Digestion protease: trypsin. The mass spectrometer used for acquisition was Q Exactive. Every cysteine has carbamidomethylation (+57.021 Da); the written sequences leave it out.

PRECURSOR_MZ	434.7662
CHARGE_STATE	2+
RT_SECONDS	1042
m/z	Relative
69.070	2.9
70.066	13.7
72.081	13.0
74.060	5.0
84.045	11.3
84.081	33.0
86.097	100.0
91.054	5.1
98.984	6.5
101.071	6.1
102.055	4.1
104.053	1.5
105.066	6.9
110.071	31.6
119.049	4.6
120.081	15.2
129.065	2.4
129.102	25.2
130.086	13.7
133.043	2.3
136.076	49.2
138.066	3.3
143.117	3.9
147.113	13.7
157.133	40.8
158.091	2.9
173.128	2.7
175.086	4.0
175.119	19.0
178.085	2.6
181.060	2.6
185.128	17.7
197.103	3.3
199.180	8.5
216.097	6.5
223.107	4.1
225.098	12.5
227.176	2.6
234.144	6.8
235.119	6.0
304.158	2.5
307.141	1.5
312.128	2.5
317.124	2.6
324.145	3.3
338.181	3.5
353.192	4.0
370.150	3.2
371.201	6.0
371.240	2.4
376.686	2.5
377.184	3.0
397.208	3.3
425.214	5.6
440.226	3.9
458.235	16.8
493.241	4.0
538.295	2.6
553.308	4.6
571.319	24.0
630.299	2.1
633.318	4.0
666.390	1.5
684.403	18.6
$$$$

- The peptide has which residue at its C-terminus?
  K, that is, lysine.

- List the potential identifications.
  ALILSHSK
Confidence: 99%
Competing matches: -

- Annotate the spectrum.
  86.097 (imm. L/I), 157.133 (a2), 84.081 (imm. K-NH3), 110.071 (imm. H), 129.102 (y1-H2O), 571.319 (y5), 684.403 (y6), 185.128 (b2), 458.235 (y4), 147.113 (y1), 130.086 (y1-NH3), 225.098 (int SH), 199.180 (int LI-CO), 234.144 (y2), 371.201 (y3), 425.214 (int LSHS), 553.308 (y5-H2O), 353.192 (y3-H2O), 440.226 (y4-H2O), 338.181 (int LSH), 197.103 (int SH-CO), 227.176 (int LI), 312.128 (int SHS), 666.390 (y6-H2O)

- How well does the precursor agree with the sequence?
  m/z (calc) = 434.7662; error = +0.1 ppm.

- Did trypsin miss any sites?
  There are none.

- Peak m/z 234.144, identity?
  Peak at m/z 234.144, assigned y2: the last 2 residues (SK), charge 1+.

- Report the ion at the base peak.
  m/z 86.097 corresponds to imm. L/I, i.e. the immonium ion of leucine or isoleucine.